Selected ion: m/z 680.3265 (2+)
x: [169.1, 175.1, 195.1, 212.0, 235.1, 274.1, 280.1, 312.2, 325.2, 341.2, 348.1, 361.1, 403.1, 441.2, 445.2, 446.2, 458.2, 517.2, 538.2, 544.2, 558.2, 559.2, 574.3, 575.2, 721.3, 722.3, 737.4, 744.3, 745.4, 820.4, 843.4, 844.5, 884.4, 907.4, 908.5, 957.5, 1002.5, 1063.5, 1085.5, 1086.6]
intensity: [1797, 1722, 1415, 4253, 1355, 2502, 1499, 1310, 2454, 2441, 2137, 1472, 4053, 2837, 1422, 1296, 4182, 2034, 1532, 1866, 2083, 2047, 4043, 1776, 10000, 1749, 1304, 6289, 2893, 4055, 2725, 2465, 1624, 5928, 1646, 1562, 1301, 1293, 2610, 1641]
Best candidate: QTEPVLSM[+15.9949]PNLD - 60%; else anything else - 40%
Neutral mass: 1358.638 Da
Peak assignments:
212.0 → b2-18
458.2 → y4
441.2 → y4-17
1085.5 → a10
341.2 → b3-18
884.4 → b8-18
538.2 → b5-17
361.1 → y3
737.4 → b7-18

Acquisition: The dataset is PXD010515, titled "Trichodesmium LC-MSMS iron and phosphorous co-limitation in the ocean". Species: Trichodesmium erythraeum IMS101. The peptides result from digestion with trypsin. The peptides were measured on Orbitrap Fusion. MS2 resolution: low (0.5 m/z tolerance).